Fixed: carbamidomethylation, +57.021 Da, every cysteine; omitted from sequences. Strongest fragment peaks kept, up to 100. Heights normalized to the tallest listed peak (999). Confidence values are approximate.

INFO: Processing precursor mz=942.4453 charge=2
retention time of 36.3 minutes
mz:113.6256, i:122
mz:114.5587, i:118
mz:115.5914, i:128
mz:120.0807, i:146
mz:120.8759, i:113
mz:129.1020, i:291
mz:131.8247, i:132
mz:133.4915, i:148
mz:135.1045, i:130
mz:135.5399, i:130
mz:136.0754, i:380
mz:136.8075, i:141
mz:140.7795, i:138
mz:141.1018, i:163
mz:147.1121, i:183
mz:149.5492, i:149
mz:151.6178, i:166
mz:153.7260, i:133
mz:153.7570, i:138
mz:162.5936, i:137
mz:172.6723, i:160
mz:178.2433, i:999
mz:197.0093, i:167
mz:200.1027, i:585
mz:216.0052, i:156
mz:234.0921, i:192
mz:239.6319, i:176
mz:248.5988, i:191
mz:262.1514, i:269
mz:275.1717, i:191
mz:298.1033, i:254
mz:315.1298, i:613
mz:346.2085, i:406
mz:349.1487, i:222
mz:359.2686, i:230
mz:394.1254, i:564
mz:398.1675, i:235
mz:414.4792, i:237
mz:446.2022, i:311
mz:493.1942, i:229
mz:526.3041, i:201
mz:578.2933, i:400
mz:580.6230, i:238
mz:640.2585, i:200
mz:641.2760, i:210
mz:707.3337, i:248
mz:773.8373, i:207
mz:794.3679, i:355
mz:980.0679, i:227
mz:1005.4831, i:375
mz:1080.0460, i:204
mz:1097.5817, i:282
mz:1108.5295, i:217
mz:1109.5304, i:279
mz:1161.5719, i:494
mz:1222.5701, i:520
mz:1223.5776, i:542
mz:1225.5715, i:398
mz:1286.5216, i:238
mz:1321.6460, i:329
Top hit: AQDFTVNGGSLSETMAQK, very strong, 99%
Modified residues: none
Elemental formula: C78H126N22O30S
Share of listed intensity explained: 35%
Backbone bonds with an ion: 11 of 17
Specificity: one end was not made by the enzyme
Order not shown by the fragments: A1-Q2, F4-T5, G8-L11, T14-M15
Fragment annotation: 147.11 (y1), 275.17 (y2), 346.21 (y3), 578.29 (y5), 707.33 (y6), 794.37 (y7), 1108.53 (y11), 1222.57 (y12), 1321.65 (y13), 200.10 (b2), 315.13 (b3), 129.10 (y1-H2O), 298.10 (b3-NH3), 120.08 (immonium F), 1109.53 (y11 iso1), 1223.58 (y12 iso1)

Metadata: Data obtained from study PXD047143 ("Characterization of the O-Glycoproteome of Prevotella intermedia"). The sample analysed here came from Prevotella intermedia ATCC 25611 = DSM 20706. Experimental condition: strain: ATCC 25611. Digestion of the proteins employed trypsin. The mass spectrometer used was Orbitrap Fusion Lumos, with HCD as the fragmentation method.